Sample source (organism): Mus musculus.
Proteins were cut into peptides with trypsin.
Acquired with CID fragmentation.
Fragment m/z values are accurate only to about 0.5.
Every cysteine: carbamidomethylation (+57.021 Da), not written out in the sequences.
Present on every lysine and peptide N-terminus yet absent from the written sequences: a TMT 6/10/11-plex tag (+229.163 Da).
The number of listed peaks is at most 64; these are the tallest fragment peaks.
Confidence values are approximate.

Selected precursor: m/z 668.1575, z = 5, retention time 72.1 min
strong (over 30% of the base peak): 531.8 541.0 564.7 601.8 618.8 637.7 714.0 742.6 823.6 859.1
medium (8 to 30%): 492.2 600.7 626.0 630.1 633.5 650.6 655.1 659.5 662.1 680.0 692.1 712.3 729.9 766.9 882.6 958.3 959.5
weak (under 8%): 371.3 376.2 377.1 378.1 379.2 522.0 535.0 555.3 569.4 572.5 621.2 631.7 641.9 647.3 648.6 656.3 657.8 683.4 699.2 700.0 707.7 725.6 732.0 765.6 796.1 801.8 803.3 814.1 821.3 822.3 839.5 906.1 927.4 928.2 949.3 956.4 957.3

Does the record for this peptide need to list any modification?
Nope.

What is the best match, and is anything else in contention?
1. RILEMGITGPEGHALSRPEELEAEAVFR: 99%

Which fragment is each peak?
  492.2 y4
  564.7 b14³⁺
  600.7 b9²⁺
  618.8 y16³⁺
  621.2 y5
  637.7 y17³⁺
  692.1 y6
  714.0 b11²⁺
  742.6 b12²⁺
  766.9 y13²⁺
  823.6 y14²⁺
  859.1 y15²⁺
  882.6 b22³⁺

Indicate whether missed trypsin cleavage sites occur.
1 missed, following R1.

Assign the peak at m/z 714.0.
For m/z 714.0, the assignment is b11²⁺: the first 11 residues (RILEMGITGPE), charge 2+.

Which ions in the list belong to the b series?
b9, b11, b12, b14 and b22.

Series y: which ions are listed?
y4, y5, y6, y13, y14, y15, y16 and y17.